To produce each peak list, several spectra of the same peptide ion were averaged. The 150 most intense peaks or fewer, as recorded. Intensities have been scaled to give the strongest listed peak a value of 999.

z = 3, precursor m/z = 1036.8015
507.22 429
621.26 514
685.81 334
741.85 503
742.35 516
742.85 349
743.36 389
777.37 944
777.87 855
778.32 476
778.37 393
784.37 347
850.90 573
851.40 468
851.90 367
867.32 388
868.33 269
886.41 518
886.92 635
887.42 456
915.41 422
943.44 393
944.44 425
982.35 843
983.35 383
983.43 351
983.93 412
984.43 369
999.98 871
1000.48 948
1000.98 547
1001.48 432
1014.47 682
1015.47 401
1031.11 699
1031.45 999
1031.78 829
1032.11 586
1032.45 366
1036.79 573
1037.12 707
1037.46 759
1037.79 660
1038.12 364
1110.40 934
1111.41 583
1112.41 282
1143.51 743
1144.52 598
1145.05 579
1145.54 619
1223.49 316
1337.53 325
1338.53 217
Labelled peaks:
m/z 507.22: y4+
m/z 621.26: y5+
m/z 741.85: b12++
m/z 742.35: b12++ M+1
m/z 742.85: b12++ M+2
m/z 743.36: b12++ M+3
m/z 777.37: b13++
m/z 777.87: b13++ M+1
m/z 778.32: y13++
m/z 778.37: b13++ M+2
m/z 784.37: b6+
m/z 850.90: b14++
m/z 851.40: b14++ M+1
m/z 851.90: b14++ M+2
m/z 867.32: y7+
m/z 868.33: y7+ M+1
m/z 886.41: b15++
m/z 886.92: b15++ M+1
m/z 887.42: a7+
m/z 915.41: b7+
m/z 943.44: b16++
m/z 982.35: y8+
m/z 983.35: y8+ M+1
m/z 983.43: y17++
m/z 983.93: y17++ M+1
m/z 984.43: y17++ M+2
m/z 999.98: b17++
m/z 1000.48: b17++ M+1
m/z 1000.98: b17++ M+2
m/z 1001.48: b17++ M+3
m/z 1014.47: b8+
m/z 1015.47: b8+ M+1
m/z 1031.11: p-NH3+++
m/z 1031.45: p-NH3+++ M+1
m/z 1031.78: p-NH3+++ M+2
m/z 1032.11: p-NH3+++ M+3
m/z 1036.79: p+++
m/z 1037.12: p+++ M+1
m/z 1037.46: p+++ M+2
m/z 1037.79: p+++ M+3
m/z 1110.40: y9+
m/z 1111.41: y9+ M+1
m/z 1112.41: y9+ M+2
m/z 1143.51: b9+
m/z 1144.52: b9+ M+1
m/z 1223.49: y10+
m/z 1337.53: y11+
m/z 1338.53: y11+ M+1
Proposed peptide: HLAEFWMVEPEIAFANLQDDMNC[+57.0215]AEK (prob. 0.99)
Mods: carbamidomethylation on C23; Backbone bonds with an ion: 14 of 25

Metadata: Species sampled: Zea mays. The spectra were recorded with CID fragmentation.